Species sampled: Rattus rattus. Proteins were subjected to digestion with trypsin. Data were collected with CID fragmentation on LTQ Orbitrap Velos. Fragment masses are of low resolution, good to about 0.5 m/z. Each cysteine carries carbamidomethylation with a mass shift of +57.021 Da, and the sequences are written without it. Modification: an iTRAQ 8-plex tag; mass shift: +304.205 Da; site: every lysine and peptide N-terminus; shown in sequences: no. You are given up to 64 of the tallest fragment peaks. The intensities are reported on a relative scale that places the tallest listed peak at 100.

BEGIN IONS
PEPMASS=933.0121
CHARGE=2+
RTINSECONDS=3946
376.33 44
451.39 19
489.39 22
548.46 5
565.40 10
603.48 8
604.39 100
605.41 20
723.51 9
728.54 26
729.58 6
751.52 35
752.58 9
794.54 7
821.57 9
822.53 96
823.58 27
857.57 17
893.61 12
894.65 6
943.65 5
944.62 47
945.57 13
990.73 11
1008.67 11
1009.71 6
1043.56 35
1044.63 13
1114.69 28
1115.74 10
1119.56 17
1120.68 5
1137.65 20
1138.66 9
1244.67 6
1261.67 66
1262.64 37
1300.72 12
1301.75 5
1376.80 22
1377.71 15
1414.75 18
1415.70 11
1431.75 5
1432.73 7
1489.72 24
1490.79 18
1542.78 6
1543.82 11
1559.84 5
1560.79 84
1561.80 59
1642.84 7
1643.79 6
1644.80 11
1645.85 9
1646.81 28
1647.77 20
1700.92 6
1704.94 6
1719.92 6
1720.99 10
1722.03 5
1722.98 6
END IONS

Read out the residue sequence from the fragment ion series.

Precursor at m/z 933.0121 and 2+, hence neutral mass 1864.010 Da.

The y ions, taken from the C-terminus, build up from water plus a proton (19.018):
y1 451.39: +432.37 = K(+304.21)
y2 565.40: +114.01 = N
y3 728.54: +163.14 = Y
y4 857.57: +129.03 = E
y5 944.62: +87.05 = S
y6 1043.56: +98.94 = V
y7 1114.69: +71.13 = A
y8 1261.67: +146.98 = F
y9 1376.80: +115.13 = D
y10 1489.72: +112.92 = L/I
Remaining mass between the last y ion and MH+: 375.30 = A with the terminal +304.21

b-ion ladder, read starting at the N-terminus, from a single proton (1.007):
b1 376.33: +375.32 = A with the terminal +304.21
b2 489.39: +113.06 = L/I
b3 604.39: +115.00 = D
b4 751.52: +147.13 = F
b5 822.53: +71.01 = A
b? 1008.67: +186.14 = a gap, perhaps W, or A + D, or E + G, or S + V
b? 1137.65: +128.98 = E
b? 1300.72: +163.07 = Y
b? 1414.75: +114.03 = N
Taking water and the last b ion from MH+ leaves 432.26 = K(+304.21)

The peptide that matches is ALDFAVSEYNK, with a calculated mass of 1864.019 Da. Note that the steps do not separate L from I.

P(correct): 99%
Fragment matches: 604.39 -> b3, 822.53 -> b5, 1261.67 -> y8, 944.62 -> y5, 376.33 -> b1, 1262.64 -> y8 13C, 1043.56 -> y6, 751.52 -> b4, 1114.69 -> y7, 823.58 -> b5 13C, 728.54 -> y3, 1489.72 -> y10, 1376.80 -> y9, 489.39 -> b2, 605.41 -> b3 13C, 1137.65 -> b8, 451.39 -> y1, 1414.75 -> b10, 1490.79 -> y10 13C, 857.57 -> y4, 1119.56 -> b8-H2O, 1377.71 -> y9 13C, 1044.63 -> y6 13C, 945.57 -> y5 13C, 893.61 -> a6, 1300.72 -> b9, 1415.70 -> b10 13C, 1008.67 -> b7, 565.40 -> y2, 1115.74 -> y7 13C, 1138.66 -> b8 13C, 752.58 -> b4 13C, 723.51 -> a4, 794.54 -> a5, 729.58 -> y3 13C, 1244.67 -> y8-NH3, 1009.71 -> b7 13C, 548.46 -> y2-NH3, 1301.75 -> b9 13C